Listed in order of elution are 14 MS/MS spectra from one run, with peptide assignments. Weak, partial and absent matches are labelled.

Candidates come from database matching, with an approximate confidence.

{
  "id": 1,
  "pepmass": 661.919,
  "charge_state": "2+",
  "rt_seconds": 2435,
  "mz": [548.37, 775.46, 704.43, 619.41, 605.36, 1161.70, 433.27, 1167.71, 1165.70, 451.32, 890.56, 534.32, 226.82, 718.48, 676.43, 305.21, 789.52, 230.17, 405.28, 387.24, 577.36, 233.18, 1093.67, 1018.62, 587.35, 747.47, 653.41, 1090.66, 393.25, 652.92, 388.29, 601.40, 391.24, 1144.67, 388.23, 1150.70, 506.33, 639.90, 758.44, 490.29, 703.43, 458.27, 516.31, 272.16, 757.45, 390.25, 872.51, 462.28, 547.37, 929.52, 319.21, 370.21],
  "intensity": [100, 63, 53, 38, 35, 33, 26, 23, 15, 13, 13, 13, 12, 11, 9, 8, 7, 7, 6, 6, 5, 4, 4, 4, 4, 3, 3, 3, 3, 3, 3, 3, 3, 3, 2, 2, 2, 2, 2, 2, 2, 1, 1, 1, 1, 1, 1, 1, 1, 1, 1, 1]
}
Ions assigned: 451.32 is y1 | 548.37 is y2 | 619.41 is y3 | 718.48 is y4 | 789.52 is y5 | 890.56 is y6 | 433.27 is b1 | 534.32 is b2 | 605.36 is b3 | 704.43 is b4 | 775.46 is b5 | 872.51 is b6 | 601.40 is y3-H2O | 516.31 is b2-H2O | 587.35 is b3-H2O | 757.45 is b5-H2O | 758.44 is b5-NH3 | 405.28 is a1 | 506.33 is a2 | 577.36 is a3 | 676.43 is a4 | 747.47 is a5 | 652.92 is precursor-H2O 2+ | 653.41 is precursor-NH3 2+ | 272.16 is int. TAV | 305.21 is tag ion
Best hit: [+304.2071]-QTAVAPK[+304.2071]
Assignment confidence: 0.99
Alternatives: none close
Order taken from the database: none

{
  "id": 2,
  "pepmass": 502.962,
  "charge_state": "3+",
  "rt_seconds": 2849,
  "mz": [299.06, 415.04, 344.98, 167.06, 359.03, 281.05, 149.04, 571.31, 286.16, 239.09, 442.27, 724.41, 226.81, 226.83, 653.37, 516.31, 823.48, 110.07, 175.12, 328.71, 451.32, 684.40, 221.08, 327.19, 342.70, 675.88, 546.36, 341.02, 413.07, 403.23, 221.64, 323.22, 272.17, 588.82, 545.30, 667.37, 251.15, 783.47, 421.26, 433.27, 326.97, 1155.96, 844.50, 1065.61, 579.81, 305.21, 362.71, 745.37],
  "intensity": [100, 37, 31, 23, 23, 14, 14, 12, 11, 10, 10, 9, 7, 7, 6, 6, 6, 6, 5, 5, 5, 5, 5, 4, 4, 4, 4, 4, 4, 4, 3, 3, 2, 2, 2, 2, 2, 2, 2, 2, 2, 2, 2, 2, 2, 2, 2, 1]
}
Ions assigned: 175.12 is y1 | 403.23 is y3 | 516.31 is y4 | 653.37 is y5 | 327.19 is y5 2+ | 724.41 is y6 | 362.71 is y6 2+ | 823.48 is y7 | 1065.61 is y9 | 442.27 is b1 | 221.64 is b1 2+ | 571.31 is b2 | 286.16 is b2 2+ | 684.40 is b3 | 342.70 is b3 2+ | 783.47 is b4 | 421.26 is int. IVAH | 110.07 is imm H | 305.21 is tag ion
Best hit: [+304.2071]-HEIVAHLVER
Assignment confidence: 0.99
Alternatives: none close
Order taken from the database: V8-E9

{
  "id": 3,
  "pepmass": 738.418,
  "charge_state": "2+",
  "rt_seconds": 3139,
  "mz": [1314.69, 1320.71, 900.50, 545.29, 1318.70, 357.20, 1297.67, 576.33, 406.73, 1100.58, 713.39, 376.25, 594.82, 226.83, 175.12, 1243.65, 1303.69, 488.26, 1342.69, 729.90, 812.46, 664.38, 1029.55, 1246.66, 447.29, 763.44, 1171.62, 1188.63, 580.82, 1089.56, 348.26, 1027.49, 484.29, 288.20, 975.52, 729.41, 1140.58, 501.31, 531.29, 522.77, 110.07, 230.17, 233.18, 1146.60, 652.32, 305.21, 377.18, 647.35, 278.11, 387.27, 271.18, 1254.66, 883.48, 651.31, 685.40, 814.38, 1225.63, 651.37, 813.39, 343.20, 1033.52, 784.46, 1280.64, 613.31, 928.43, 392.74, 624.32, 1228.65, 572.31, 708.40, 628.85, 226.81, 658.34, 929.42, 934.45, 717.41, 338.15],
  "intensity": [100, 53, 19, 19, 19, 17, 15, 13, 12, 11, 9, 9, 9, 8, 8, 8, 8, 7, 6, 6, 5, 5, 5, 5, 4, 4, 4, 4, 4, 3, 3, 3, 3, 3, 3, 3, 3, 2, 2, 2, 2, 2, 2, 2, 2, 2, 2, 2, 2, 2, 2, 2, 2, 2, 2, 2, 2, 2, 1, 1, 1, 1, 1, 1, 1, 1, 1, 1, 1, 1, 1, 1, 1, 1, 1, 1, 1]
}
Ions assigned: 175.12 is y1 | 288.20 is y2 | 387.27 is y3 | 501.31 is y4 | 664.38 is y5 | 763.44 is y6 | 900.50 is y7 | 1029.55 is y8 | 1100.58 is y9 | 376.25 is b1 | 447.29 is b2 | 576.33 is b3 | 713.39 is b4 | 812.46 is b5 | 406.73 is b5 2+ | 975.52 is b6 | 488.26 is b6 2+ | 1089.56 is b7 | 545.29 is b7 2+ | 1188.63 is b8 | 594.82 is b8 2+ | 651.37 is b9 2+ | 271.18 is y2-NH3 | 484.29 is y4-NH3 | 647.35 is y5-NH3 | 883.48 is y7-NH3 | 348.26 is a1 | 685.40 is a4 | 784.46 is a5 | 729.41 is precursor-H2O 2+ | 729.90 is precursor-NH3 2+ | 338.15 is int. AEH | 377.18 is int. VYN | 110.07 is imm H | 305.21 is tag ion
Best hit: [+304.2071]-AAEHVYNVLR
Assignment confidence: 0.99
Alternatives: none close
Order taken from the database: none

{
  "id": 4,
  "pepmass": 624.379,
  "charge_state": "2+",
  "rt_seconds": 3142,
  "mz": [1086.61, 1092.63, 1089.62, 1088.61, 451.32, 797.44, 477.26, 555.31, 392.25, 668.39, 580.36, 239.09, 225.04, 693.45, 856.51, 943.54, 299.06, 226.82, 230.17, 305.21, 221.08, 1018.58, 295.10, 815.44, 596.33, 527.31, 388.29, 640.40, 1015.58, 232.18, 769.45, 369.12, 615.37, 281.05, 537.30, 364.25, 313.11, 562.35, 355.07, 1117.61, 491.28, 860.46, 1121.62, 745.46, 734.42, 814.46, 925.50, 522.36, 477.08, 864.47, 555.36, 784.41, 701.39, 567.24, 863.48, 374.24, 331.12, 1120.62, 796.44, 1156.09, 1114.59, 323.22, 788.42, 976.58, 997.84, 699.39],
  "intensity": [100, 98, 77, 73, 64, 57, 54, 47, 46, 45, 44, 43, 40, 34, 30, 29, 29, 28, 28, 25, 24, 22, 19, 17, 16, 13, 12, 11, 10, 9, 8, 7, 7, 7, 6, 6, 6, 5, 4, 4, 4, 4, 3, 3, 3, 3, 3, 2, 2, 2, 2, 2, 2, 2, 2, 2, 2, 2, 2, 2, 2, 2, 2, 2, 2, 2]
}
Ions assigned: 451.32 is y1 | 580.36 is y2 | 693.45 is y3 | 555.31 is b5 | 668.39 is b6 | 797.44 is b7 | 562.35 is y2-H2O | 374.24 is y4-NH3 2+ | 537.30 is b5-H2O | 527.31 is a5 | 640.40 is a6 | 769.45 is a7 | 615.37 is precursor-H2O 2+ | 305.21 is tag ion
Best hit: [+42.0106]-SLQIALEK[+304.2071]
Assignment confidence: 0.80
Alternatives: none close

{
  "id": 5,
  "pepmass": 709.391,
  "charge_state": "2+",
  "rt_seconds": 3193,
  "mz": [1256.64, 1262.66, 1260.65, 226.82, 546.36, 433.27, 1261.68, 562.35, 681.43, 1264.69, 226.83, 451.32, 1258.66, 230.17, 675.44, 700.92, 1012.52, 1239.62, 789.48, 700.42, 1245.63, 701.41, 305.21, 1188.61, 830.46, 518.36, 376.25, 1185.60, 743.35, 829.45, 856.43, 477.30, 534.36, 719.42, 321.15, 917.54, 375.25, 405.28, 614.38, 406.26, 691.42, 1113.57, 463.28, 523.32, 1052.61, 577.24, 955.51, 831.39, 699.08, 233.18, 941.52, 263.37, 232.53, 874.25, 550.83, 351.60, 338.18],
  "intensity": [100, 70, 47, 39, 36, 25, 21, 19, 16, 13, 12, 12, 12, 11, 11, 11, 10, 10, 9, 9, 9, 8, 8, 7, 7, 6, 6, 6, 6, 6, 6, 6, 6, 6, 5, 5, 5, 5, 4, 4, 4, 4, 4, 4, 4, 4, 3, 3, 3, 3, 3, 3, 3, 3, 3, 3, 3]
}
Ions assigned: 338.18 is y2 | 743.35 is y5 | 856.43 is y6 | 955.51 is y7 | 1012.52 is y8 | 406.26 is b1 | 463.28 is b2 | 562.35 is b3 | 675.44 is b4 | 789.48 is b5 | 917.54 is b6 | 321.15 is y2-NH3 | 534.36 is a3 | 305.21 is tag ion
Best hit: [+304.2071]-TGVINQYYR
Assignment confidence: 0.90
Alternatives: none close
Order taken from the database: Y8-R9

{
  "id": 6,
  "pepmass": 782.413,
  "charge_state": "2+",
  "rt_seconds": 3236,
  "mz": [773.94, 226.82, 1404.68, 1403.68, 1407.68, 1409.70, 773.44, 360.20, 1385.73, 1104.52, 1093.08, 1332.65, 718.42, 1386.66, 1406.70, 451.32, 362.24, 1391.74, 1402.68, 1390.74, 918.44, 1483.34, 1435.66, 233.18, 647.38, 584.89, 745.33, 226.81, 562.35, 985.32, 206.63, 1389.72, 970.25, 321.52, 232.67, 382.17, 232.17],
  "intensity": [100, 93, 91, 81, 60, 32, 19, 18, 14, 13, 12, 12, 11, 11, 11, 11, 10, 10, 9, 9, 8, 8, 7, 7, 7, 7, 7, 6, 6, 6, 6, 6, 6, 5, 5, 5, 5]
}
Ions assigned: 360.20 is y3 | 362.24 is b1 | 647.38 is b3 | 718.42 is b4
Best hit: [+304.2071]-GVWASVNGEGQR
Assignment confidence: 0.90
Alternatives: none close
Order taken from the database: V2-W3, S5-E9, G10-R12

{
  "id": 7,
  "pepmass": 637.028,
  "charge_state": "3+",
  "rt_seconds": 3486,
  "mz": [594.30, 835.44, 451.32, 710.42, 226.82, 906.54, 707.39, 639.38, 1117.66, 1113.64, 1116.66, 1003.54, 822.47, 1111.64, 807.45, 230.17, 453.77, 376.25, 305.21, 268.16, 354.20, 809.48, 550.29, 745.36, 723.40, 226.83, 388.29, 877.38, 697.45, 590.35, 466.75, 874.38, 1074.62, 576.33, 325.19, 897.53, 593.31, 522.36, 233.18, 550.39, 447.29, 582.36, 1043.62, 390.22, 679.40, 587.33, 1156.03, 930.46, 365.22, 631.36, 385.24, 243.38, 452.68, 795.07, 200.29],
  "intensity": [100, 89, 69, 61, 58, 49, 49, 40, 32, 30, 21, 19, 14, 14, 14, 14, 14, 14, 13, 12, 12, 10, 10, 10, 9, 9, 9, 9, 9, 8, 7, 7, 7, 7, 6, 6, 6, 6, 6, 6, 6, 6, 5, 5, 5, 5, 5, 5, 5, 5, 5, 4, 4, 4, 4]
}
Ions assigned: 451.32 is y1 | 582.36 is y2 | 639.38 is y3 | 710.42 is y4 | 809.48 is y5 | 906.54 is y6 | 453.77 is y6 2+ | 1074.62 is y8 | 594.30 is b3 | 707.39 is b4 | 835.44 is b5 | 1003.54 is b7 | 679.40 is a4 | 807.45 is a5 | 631.36 is precursor-NH3 3+ | 268.16 is int. APV | 325.19 is int. PVAG | 365.22 is int. PAPV | 305.21 is tag ion
Best hit: [+304.2071]-SSDIQPAPVAGMK[+304.2071]
Assignment confidence: 0.99
Alternatives: none close
Order taken from the database: S1-D3, P6-A7

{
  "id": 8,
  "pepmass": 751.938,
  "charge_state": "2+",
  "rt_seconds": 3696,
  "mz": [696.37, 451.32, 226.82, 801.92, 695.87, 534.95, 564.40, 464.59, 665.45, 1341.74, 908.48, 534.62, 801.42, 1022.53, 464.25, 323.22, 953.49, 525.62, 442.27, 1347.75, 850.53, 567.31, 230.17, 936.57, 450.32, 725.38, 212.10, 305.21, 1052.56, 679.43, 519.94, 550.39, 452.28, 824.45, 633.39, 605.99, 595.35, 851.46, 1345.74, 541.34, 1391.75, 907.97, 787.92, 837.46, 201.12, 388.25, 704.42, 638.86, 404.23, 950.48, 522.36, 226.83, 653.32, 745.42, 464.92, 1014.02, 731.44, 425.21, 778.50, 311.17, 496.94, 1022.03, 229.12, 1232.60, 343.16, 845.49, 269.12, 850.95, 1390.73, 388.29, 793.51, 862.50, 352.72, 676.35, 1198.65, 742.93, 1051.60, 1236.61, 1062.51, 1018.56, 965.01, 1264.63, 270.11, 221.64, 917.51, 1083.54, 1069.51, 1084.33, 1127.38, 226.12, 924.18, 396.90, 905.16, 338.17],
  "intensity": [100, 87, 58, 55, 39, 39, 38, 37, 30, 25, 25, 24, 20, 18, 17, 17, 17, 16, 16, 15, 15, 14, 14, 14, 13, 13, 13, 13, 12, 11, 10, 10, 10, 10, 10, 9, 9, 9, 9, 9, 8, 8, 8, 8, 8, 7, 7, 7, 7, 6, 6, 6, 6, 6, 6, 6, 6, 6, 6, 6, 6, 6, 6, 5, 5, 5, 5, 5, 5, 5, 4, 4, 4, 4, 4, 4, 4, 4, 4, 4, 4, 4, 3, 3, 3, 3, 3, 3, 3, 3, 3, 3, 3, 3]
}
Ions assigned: 451.32 is y1 | 550.39 is y2 | 679.43 is y3 | 778.50 is y4 | 936.57 is y6 | 1051.60 is y7 | 452.28 is b1 | 567.31 is b2 | 725.38 is b4 | 824.45 is b5 | 953.49 is b6 | 1052.56 is b7 | 742.93 is precursor-H2O 2+ | 305.21 is tag ion
Best hit: [+304.2071]-FDGTVEVK[+304.2071]
Assignment confidence: 0.99
Alternatives: none close
Order taken from the database: G3-T4

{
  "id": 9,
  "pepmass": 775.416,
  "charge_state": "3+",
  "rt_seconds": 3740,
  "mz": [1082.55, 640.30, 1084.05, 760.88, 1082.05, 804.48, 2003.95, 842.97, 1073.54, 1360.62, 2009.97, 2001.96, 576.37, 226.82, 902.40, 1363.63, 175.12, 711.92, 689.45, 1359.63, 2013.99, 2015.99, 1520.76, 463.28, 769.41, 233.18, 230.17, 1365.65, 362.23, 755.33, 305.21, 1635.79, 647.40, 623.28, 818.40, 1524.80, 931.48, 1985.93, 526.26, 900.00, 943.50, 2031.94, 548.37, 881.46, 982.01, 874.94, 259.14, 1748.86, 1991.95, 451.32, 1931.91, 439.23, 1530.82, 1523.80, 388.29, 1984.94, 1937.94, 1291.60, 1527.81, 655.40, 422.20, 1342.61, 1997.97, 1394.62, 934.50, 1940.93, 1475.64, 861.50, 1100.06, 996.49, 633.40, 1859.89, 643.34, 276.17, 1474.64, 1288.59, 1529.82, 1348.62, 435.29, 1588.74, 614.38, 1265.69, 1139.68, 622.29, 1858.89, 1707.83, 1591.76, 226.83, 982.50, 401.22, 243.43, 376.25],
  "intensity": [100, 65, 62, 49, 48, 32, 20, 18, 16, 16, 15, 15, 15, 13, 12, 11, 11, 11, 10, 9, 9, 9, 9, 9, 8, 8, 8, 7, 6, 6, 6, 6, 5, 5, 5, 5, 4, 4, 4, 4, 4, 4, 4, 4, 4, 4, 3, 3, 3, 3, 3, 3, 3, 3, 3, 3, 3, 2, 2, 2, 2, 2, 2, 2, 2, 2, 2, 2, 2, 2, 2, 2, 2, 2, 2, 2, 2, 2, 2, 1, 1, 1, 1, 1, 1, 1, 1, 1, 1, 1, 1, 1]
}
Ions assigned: 175.12 is y1 | 276.17 is y2 | 439.23 is y3 | 526.26 is y4 | 640.30 is y5 | 755.33 is y6 | 902.40 is y7 | 1520.76 is y10 | 760.88 is y10 2+ | 1635.79 is y11 | 818.40 is y11 2+ | 1748.86 is y12 | 874.94 is y12 2+ | 931.48 is y13 2+ | 982.01 is y14 2+ | 362.23 is b1 | 463.28 is b2 | 576.37 is b3 | 689.45 is b4 | 804.48 is b5 | 861.50 is b6 | 647.40 is b7 2+ | 711.92 is b8 2+ | 842.97 is b10 2+ | 900.00 is b11 2+ | 943.50 is b12 2+ | 259.14 is y2-NH3 | 422.20 is y3-NH3 | 622.29 is y5-H2O | 623.28 is y5-NH3 | 934.50 is b12-H2O 2+ | 435.29 is a2 | 548.37 is a3 | 769.41 is precursor-H2O 3+ | 305.21 is tag ion
Best hit: [+304.2071]-GTLIDGK[+304.2071]EFDNSYTR
Assignment confidence: 0.99
Alternatives: none close
Order taken from the database: none

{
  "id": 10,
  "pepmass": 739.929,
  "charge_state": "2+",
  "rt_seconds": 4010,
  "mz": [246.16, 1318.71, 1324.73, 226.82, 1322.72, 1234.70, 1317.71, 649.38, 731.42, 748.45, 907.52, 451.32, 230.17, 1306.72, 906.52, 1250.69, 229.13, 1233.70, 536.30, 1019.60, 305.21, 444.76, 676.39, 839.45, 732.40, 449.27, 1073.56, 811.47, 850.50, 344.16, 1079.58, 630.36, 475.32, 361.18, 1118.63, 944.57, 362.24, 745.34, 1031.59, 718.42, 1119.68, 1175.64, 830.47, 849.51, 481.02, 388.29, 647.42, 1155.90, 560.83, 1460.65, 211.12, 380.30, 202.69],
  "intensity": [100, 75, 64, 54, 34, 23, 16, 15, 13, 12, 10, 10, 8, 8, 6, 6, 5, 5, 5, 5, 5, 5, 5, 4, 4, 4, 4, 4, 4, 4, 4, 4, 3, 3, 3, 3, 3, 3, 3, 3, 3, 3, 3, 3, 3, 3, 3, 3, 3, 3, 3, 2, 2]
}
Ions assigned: 246.16 is y2 | 361.18 is y3 | 630.36 is y6 | 830.47 is y8 | 362.24 is b1 | 449.27 is b2 | 536.30 is b3 | 649.38 is b4 | 748.45 is b5 | 849.51 is b6 | 906.52 is b7 | 1019.60 is b8 | 1233.70 is b10 | 229.13 is y2-NH3 | 344.16 is y3-NH3 | 731.42 is precursor-NH3 2+ | 305.21 is tag ion
Best hit: [+304.2071]-GSSLVTGIVDAR
Assignment confidence: 0.99
Alternatives: none close
Order taken from the database: A11-R12

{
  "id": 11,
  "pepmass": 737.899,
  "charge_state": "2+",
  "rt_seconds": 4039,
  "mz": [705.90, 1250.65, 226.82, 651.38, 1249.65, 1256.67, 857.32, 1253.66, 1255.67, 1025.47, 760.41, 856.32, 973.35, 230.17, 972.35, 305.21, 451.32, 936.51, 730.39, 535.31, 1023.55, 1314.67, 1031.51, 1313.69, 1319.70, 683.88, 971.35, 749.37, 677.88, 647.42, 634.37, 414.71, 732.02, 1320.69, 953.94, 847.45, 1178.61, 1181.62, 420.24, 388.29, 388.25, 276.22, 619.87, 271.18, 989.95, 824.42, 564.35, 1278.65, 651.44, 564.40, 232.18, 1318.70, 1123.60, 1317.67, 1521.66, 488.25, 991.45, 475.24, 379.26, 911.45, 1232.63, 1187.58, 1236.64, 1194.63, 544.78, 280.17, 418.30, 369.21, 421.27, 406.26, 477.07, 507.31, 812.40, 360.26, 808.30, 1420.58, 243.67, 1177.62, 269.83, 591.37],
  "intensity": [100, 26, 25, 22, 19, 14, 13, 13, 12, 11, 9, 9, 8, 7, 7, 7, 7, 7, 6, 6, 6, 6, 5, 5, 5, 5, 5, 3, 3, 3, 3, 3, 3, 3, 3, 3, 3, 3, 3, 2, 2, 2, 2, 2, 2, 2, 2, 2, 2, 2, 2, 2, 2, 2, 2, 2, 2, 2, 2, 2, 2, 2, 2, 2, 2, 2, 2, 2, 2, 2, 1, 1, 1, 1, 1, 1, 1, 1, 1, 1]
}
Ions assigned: 564.35 is y4 | 651.38 is y5 | 936.51 is y8 | 1023.55 is y9 | 824.42 is b5 | 911.45 is b6 | 1187.58 is b8 | 271.18 is y2-NH3 | 634.37 is y5-NH3 | 749.37 is y6-NH3 | 760.41 is b5-CH4SO | 847.45 is b6-CH4SO | 705.90 is precursor-CH4SO 2+ | 305.21 is tag ion
Best hit: [+304.2071]-M[+15.9949]SGIDSYLLR
Assignment confidence: 0.90
Alternatives: none close
Order taken from the database: G3-D5, Y7-L8, L9-R10

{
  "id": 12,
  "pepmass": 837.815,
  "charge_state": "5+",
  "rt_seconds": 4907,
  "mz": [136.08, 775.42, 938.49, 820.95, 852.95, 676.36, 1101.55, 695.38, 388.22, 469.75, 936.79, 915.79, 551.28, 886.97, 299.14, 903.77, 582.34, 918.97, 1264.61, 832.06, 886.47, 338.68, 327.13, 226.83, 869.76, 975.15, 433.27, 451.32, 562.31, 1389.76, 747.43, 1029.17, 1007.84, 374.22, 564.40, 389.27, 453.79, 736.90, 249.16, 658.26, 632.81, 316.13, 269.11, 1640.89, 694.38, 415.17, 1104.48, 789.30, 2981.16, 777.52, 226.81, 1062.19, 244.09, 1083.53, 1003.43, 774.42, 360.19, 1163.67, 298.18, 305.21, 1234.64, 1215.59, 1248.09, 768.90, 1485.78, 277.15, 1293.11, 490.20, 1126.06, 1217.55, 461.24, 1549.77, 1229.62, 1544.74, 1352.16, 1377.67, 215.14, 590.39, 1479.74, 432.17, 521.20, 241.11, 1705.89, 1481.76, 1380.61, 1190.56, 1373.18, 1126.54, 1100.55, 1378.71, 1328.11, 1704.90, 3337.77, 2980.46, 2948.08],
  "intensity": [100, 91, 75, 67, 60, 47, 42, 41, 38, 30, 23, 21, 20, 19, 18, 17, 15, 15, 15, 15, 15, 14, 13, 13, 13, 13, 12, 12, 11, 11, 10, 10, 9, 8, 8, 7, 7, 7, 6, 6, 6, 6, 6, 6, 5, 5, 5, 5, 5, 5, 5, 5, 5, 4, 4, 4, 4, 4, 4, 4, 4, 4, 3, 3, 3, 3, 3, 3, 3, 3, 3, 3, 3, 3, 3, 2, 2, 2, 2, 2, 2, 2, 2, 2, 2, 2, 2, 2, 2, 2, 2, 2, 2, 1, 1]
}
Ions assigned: 451.32 is y1 | 777.52 is y4 | 389.27 is y4 2+ | 453.79 is y5 2+ | 1163.67 is y8 | 582.34 is y8 2+ | 1389.76 is y10 | 695.38 is y10 2+ | 768.90 is y11 2+ | 1704.90 is y13 | 852.95 is y13 2+ | 936.79 is y22 3+ | 433.27 is b1 | 562.31 is b2 | 676.36 is b3 | 775.42 is b4 | 938.49 is b5 | 1101.55 is b6 | 1264.61 is b7 | 590.39 is y2-NH3 | 736.90 is y11-CH4SO 2+ | 1640.89 is y13-CH4SO | 820.95 is y13-CH4SO 2+ | 747.43 is a4 | 215.14 is int. IT | 241.11 is int. HM-CO | 244.09 is int. EN | 249.16 is int. YI-CO | 269.11 is int. HM | 277.15 is int. YI | 299.14 is int. YY-CO | 316.13 is int. PAM[+15.9949] | 327.13 is int. YY | 415.17 is int. NYH | 432.17 is int. YHM | 490.20 is int. YYY | 521.20 is int. NENY | 136.08 is imm Y | 305.21 is tag ion | 1705.89 is y13 13C
Best hit: [+304.2071]-QENVYYYITTLNENYHMPAM[+15.9949]PEGAEEGIRK[+304.2071]
Assignment confidence: 0.99
Alternatives: none close
Order taken from the database: T9-M17, P18-A19, P21-E22, G23-E25, G27-R29

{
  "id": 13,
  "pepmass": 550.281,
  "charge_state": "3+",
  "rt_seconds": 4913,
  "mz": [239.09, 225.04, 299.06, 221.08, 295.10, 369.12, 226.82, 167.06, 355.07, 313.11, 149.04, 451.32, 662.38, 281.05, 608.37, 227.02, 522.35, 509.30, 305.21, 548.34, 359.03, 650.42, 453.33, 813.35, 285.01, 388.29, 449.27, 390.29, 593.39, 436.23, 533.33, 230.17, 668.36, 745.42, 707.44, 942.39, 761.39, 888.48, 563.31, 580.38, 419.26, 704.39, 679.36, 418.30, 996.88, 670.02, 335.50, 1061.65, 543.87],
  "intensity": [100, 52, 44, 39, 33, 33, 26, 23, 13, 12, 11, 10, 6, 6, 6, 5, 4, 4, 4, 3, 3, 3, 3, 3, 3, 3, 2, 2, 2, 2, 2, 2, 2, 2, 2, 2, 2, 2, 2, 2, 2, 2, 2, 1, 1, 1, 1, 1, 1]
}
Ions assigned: 436.23 is y3 | 813.35 is y6 | 942.39 is y7 | 509.30 is b2 | 608.37 is b3 | 707.44 is b4 | 580.38 is a3 | 305.21 is tag ion
Best hit: [+304.2071]-FGVVEFDDNFR
Assignment confidence: 0.90
Alternatives: none close
Order taken from the database: F1-G2, F6-D8, N9-R11

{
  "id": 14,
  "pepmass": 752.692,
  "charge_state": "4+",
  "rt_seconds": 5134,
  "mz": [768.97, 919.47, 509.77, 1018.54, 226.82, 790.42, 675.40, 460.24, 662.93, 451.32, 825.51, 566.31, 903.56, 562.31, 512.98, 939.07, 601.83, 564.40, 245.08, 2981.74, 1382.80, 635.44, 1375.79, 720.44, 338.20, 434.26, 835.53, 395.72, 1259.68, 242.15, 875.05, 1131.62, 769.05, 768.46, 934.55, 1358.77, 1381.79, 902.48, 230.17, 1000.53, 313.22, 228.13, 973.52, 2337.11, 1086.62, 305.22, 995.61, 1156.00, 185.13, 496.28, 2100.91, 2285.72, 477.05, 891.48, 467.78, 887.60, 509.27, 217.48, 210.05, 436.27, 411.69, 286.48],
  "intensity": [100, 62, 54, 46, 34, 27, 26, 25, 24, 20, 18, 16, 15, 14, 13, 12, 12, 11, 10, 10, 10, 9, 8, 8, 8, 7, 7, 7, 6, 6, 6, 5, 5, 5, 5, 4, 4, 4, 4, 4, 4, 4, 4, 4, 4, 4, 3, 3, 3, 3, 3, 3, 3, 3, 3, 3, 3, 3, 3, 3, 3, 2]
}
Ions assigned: 451.32 is y1 | 564.40 is y2 | 635.44 is y3 | 835.53 is y5 | 662.93 is y7 2+ | 720.44 is y8 2+ | 768.97 is y9 2+ | 512.98 is y9 3+ | 825.51 is y10 2+ | 875.05 is y11 2+ | 903.56 is y12 2+ | 939.07 is y13 2+ | 995.61 is y14 2+ | 434.26 is b1 | 562.31 is b3 | 675.40 is b4 | 790.42 is b5 | 919.47 is b6 | 1018.54 is b7 | 1131.62 is b8 | 1259.68 is b10 | 1000.53 is b7-H2O | 891.48 is a6 | 185.13 is int. IA | 228.13 is int. AGV | 242.15 is int. AGI | 245.08 is int. DE | 902.48 is int. PDGK[+304.2071]AE | 305.22 is tag ion
Best hit: [+304.2071]-EAGIDEVIAGVLPDGK[+304.2071]AEAIK[+304.2071]
Assignment confidence: 0.99
Alternatives: none close
Order taken from the database: A2-G3, G15-K16, A17-E18

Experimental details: The proteins underwent trypsin digestion. The instrument was Orbitrap Fusion Lumos.